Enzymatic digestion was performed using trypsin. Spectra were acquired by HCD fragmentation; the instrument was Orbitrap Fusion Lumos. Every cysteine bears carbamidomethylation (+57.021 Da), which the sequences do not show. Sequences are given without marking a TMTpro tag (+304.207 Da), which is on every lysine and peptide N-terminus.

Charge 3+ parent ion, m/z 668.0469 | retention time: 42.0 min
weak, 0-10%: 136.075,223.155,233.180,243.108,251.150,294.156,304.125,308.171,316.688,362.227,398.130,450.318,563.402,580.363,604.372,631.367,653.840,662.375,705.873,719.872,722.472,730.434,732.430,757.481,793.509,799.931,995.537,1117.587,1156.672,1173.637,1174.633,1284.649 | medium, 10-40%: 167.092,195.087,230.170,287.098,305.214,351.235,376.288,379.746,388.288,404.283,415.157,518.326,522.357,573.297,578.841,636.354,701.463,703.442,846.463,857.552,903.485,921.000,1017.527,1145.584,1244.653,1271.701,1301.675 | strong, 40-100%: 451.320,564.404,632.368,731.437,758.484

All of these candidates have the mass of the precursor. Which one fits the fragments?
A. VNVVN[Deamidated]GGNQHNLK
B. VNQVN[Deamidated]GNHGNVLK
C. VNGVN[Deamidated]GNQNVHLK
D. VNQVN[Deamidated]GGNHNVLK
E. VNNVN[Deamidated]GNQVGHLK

E: VNNVN[Deamidated]GNQVGHLK.

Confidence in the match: 99%
Matched peaks:
167.092	int. GH-CO
195.087	int. GH
223.155	int. HL-CO
243.108	int. NQ
251.150	int. HL
287.098	int. N[Deamidated]GN
294.156	int. VGH
305.214	intact tag
308.171	int. GHL
351.235	y3++
376.288	a1
379.746	y4++
404.283	b1
415.157	int. N[Deamidated]GNQ
451.320	y1
518.326	b2
564.404	y2
578.841	y8++
604.372	a3
632.368	b3
636.354	y9++
662.375	precursor-NH3+++
701.463	y3
703.442	a4
719.872	b11++
731.437	b4
758.484	y4
799.931	y12++
846.463	b5
857.552	y5
903.485	b6
1017.527	b7
1117.587	a8
1145.584	b8
1156.672	y8
1244.653	b9
1271.701	y9
1284.649	b10-NH3
1301.675	b10